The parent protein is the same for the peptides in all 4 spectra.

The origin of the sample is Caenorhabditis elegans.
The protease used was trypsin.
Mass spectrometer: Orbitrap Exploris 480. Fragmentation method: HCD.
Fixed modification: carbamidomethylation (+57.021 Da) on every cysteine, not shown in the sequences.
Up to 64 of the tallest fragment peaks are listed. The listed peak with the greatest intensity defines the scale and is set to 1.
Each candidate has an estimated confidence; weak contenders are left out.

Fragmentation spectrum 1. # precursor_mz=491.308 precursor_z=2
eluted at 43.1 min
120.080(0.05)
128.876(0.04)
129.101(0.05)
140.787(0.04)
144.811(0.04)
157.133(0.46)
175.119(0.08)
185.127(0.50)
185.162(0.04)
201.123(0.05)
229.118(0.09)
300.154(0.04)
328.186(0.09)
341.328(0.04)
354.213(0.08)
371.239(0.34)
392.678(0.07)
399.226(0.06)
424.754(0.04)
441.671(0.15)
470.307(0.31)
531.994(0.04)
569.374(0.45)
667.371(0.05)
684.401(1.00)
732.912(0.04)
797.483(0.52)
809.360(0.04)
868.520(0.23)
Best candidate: LAIDVVPVR [very high]
Annotation: 175.119 y_1, 371.239 y_3, 470.307 y_4, 569.374 y_5, 684.401 y_6, 797.483 y_7, 868.520 y_8, 185.127 b_2, 354.213 y_3-NH3, 667.371 y_6-NH3, 157.133 a_2, 201.123 internal ID-CO, 229.118 internal ID, 300.154 internal AID, 328.186 internal IDV

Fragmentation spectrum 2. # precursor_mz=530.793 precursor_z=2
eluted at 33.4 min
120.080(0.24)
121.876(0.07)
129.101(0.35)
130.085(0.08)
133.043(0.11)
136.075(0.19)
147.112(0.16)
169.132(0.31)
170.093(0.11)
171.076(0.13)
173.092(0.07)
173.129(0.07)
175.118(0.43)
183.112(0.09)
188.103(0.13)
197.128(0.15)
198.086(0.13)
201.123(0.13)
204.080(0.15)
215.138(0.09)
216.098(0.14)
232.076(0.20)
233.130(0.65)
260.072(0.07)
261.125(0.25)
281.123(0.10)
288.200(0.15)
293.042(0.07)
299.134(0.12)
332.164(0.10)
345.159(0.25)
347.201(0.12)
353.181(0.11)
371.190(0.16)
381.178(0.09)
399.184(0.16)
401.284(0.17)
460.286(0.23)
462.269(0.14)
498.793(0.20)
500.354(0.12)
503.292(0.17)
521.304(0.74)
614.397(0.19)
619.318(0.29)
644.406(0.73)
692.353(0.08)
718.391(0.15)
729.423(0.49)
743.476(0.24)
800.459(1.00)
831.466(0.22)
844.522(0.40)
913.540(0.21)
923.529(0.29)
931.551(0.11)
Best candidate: M(ox)LADNVIIR [very high]
Annotation: 175.118 y_1, 288.200 y_2, 401.284 y_3, 500.354 y_4, 614.397 y_5, 729.423 y_6, 800.459 y_7, 913.540 y_8, 261.125 b_2, 332.164 b_3, 197.128 b_2-CH4SO, 233.130 a_2, 498.793 precursor-CH4SO^2+

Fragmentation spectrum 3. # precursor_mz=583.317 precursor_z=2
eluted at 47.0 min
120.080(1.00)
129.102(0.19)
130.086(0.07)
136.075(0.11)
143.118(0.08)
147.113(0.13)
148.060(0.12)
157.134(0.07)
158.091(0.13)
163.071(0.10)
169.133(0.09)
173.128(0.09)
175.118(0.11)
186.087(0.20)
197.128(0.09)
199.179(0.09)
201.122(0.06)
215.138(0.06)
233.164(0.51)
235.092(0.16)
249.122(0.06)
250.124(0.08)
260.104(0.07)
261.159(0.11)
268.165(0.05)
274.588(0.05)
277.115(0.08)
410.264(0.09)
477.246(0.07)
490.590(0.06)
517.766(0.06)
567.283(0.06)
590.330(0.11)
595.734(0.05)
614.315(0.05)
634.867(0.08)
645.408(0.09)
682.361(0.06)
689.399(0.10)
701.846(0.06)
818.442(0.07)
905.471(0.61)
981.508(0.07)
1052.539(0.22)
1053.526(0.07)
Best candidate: IFSEVLCGLK [very high]
Annotation: 147.113 y_1, 477.246 y_4, 590.330 y_5, 818.442 y_7, 905.471 y_8, 1052.539 y_9, 261.159 b_2, 129.102 y_1-H2O, 130.086 y_1-NH3, 517.766 y_9-H2O^2+, 233.164 a_2, 120.080 immonium F

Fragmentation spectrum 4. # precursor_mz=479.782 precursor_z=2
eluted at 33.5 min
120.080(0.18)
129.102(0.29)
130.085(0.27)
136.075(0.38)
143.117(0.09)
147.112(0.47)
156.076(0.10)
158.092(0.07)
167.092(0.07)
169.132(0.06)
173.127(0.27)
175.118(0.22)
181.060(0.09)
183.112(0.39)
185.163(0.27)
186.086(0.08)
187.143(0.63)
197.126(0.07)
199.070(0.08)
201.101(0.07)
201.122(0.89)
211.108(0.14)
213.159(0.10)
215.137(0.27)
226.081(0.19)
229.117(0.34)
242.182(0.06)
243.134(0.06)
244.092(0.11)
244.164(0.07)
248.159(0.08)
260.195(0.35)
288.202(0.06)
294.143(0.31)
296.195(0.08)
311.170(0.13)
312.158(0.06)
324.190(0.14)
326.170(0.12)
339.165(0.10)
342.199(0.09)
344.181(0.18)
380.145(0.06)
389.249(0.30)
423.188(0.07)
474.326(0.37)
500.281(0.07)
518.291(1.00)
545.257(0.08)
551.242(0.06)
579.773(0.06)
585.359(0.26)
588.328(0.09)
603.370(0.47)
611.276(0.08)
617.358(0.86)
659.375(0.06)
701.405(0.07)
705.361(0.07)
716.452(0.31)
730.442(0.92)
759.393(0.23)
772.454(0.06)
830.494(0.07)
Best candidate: EVLVETLR [very high]
Annotation: 175.118 y_1, 288.202 y_2, 389.249 y_3, 518.291 y_4, 617.358 y_5, 730.442 y_6, 229.117 b_2, 342.199 b_3, 158.092 y_1-NH3, 500.281 y_4-H2O, 211.108 b_2-H2O, 324.190 b_3-H2O, 201.122 a_2, 326.170 internal ETL-H2O, 344.181 internal ETL

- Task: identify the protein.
  Eukaryotic translation initiation factor 2-alpha kinase gcn-2 (gcn-2, D0Z5N4).